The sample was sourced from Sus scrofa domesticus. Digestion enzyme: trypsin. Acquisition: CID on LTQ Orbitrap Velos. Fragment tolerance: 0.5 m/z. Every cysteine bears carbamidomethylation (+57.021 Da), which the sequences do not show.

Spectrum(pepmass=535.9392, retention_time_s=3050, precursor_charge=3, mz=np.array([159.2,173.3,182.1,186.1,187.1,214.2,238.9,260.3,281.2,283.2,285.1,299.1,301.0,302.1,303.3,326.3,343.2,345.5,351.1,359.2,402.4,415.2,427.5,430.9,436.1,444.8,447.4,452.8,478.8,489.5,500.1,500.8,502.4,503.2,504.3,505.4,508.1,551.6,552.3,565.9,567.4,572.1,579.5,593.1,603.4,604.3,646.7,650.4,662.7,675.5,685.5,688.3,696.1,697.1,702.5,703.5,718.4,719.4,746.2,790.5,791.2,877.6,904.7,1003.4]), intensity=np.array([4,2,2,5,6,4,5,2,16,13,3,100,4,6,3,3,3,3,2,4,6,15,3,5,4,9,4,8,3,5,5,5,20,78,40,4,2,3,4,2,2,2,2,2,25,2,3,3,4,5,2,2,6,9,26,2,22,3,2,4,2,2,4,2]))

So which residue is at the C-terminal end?
Lysine, written K.

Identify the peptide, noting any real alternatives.
NVKFNVWDVGGQDK (99%)

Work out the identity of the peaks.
[(159.2, "imm(W)"), (214.2, "b2"), (444.8, "b7(2+)"), (447.4, "y4"), (452.8, "y8(2+)"), (489.5, "b4"), (502.4, "y9(2+) or b8(2+)"), (504.3, "y5"), (505.4, "y5 iso1"), (603.4, "y6 or b5"), (697.1, "y12(2+)"), (702.5, "b6"), (703.5, "b6 iso1"), (718.4, "y7"), (719.4, "y7 iso1")]